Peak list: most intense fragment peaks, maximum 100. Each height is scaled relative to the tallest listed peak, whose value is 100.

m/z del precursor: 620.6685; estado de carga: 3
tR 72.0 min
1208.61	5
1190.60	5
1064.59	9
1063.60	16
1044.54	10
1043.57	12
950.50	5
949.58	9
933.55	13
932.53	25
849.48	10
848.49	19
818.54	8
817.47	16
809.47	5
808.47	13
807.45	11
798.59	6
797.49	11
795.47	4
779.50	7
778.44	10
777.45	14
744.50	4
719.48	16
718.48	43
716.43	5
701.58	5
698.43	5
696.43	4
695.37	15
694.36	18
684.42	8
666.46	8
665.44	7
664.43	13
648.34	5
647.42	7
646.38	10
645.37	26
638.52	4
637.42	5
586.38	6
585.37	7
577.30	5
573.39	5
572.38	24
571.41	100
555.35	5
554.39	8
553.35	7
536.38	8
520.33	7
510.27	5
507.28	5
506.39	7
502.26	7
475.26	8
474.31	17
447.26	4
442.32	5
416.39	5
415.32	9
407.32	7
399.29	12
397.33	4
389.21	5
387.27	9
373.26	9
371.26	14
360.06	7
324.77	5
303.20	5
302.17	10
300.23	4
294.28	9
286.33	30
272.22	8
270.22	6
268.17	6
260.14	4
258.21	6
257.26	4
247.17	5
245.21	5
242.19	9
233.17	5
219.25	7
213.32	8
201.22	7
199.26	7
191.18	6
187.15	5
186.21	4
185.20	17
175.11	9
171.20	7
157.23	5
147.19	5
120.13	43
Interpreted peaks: y1 +R (175.11), y3 +VV (373.26), y3^2 (187.15), y4 +T (474.31), y5 +P (571.41), y5^2 (286.33), y6 +F (718.48), y7 +V (817.47), y8 +D (932.53), y9 +M (1063.60), b2 +VI (213.32), b3 +G (270.22), b4 +E (399.29), b7 +PTS (684.42), b8 +L (797.49), b10 +MD (1043.57), b12^2 +VF (645.37), b14^2 +PT (744.50), y5-H2O (553.35), y5-NH3 (554.39), b7-H2O (666.46), a2 (185.20), a3 (242.19), a4 (371.26), immonium F (120.13), y5+i (572.38), y6+i (719.48), b8+i (798.59), y7+i (818.54), y8+i (933.55), b10+i (1044.54), y9+i (1064.59)
Putative peptide: VIGEPTSLMDVFPTVVR (0.99)
Molecular formula: C84H138N20O25S | Precursor error: -1.4 ppm | Bond coverage: 12 of 16 | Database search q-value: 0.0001 | Organism: Homo sapiens | Precursor neutral mass: 1858.984 Da | Order not shown by the fragments: V1-I2, P5-S7

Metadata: The sample was prepared from Homo sapiens. The protease here was trypsin. Measured on Orbitrap Fusion (HCD). Fragments were measured at unit resolution, so match them within 0.5 m/z.